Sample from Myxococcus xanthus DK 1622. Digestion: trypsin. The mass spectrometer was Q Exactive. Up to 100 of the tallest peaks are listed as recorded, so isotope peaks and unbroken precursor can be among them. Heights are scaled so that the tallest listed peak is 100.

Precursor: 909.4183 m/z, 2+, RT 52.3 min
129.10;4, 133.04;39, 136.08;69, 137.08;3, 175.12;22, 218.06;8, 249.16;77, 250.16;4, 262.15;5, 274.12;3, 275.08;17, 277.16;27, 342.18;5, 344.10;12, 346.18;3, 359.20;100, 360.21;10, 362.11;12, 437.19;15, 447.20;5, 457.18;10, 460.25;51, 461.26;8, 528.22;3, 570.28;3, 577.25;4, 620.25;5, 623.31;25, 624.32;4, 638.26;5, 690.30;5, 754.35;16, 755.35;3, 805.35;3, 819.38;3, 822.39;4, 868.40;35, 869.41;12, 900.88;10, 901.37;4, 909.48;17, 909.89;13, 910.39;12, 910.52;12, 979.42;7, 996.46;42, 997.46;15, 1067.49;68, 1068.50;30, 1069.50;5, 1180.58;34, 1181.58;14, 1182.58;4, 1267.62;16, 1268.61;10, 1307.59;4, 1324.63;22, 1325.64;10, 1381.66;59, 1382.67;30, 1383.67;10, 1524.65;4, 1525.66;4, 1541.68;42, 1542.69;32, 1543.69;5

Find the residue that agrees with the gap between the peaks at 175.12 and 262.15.
It works out to 87.03, which fits serine (S) (residue mass 87.03).

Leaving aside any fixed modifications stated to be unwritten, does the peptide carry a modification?
Yes. To report: carbamidomethylation on C3.

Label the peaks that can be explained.
Imm-C(cam) at 133.04, Imm-Y at 136.08, Imm-Y M+1 at 137.08, y1+ at 175.12, int(C[Carbamidomethyl]G) at 218.06, a2+ at 249.16, a2+ M+1 at 250.16, y2+ at 262.15, int(LC[Carbamidomethyl]) at 274.12, int(C[Carbamidomethyl]GG) at 275.08, b2+ at 277.16, y3-NH3+ at 342.18, y3+ at 359.20, y3+ M+1 at 360.21, int(C[Carbamidomethyl]GGS) at 362.11, b3+ at 437.19, y4+ at 460.25, y4+ M+1 at 461.26, b6-H2O+ at 620.25, y5+ at 623.31, y5+ M+1 at 624.32, b6+ at 638.26, y6+ at 754.35, y6+ M+1 at 755.35, y15-NH3++ at 819.38, b8+ at 822.39, y7+ at 868.40, y7+ M+1 at 869.41, y8-NH3+ at 979.42, y8+ at 996.46, y8+ M+1 at 997.46, y9+ at 1067.49, y9+ M+1 at 1068.50, y9+ M+2 at 1069.50, y10+ at 1180.58, y10+ M+1 at 1181.58, y10+ M+2 at 1182.58, y11+ at 1267.62, y12-NH3+ at 1307.59, y12+ at 1324.63, y12+ M+1 at 1325.64, y13+ at 1381.66, y13+ M+1 at 1382.67, y13+ M+2 at 1383.67, y14-NH3+ at 1524.65, y14-NH3+ M+1 at 1525.66, y14+ at 1541.68, y14+ M+1 at 1542.69, y14+ M+2 at 1543.69

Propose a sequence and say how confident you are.
YLC[Carbamidomethyl]GGSLAQNMYTPSR (confident)